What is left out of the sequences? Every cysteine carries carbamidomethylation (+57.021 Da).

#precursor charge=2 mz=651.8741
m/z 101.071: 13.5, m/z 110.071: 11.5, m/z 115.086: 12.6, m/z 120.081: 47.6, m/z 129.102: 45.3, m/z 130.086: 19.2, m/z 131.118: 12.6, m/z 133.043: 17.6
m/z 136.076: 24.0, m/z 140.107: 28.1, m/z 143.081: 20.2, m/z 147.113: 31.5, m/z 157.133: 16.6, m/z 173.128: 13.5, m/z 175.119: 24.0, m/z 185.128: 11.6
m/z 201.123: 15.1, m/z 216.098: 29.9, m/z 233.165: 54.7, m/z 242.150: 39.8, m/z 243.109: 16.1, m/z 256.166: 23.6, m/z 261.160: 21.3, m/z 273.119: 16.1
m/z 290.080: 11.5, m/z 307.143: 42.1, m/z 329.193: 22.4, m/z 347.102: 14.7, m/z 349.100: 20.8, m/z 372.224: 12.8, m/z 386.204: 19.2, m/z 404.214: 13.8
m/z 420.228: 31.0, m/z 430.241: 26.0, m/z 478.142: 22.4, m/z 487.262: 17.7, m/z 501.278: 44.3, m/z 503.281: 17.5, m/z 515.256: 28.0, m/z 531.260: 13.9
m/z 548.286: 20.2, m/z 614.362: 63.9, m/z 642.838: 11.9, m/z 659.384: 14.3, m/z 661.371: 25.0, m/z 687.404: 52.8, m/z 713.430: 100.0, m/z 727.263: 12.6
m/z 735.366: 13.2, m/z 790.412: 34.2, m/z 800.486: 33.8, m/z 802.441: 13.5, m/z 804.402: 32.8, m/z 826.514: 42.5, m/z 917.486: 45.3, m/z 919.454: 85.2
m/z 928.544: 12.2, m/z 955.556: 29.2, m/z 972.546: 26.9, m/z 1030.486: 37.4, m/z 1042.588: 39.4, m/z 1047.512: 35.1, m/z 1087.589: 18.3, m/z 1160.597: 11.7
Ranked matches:
#1 FLNQIK[Propionyl]VQEK (very likely)
Mods: propionylation on K6 | Chemical formula: C60H99N15O17 | Theoretical neutral mass: 1301.7343 Da | Matched intensity: 24% | Bond coverage: 7 of 9 | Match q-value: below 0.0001 | Organism: Homo sapiens | Neutral mass: 1301.734 Da | Residues whose order the peaks leave open: F1-L2, Q8-E9
Fragment matches: 233.165 a2; 687.404 y5; 120.081 Imm-F; 129.102 y1-H2O; 1042.588 y8; 800.486 y6; 147.113 y1; 261.160 b2; 130.086 y1-NH3; 386.204 y3-H2O; 503.281 y4; 404.214 y3; 101.071 Imm-Q; 928.544 y7

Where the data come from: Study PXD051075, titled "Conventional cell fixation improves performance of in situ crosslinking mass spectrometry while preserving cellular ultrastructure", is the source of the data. Species in the dataset: Escherichia coli and Homo sapiens. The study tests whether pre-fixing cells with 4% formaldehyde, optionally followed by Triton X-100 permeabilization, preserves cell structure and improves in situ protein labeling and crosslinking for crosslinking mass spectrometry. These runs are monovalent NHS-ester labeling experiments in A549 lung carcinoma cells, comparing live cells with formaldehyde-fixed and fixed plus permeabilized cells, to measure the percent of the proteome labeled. The sample: strain: A549; material: cells; treatment: no fixation; dose: 1 mM labeling reagent; time: 30 min labeling; medium: Ham's F-12K with 10% FBS. Protein digestion was performed with trypsin. The instrument in this experiment was Orbitrap Eclipse; ions were fragmented by HCD.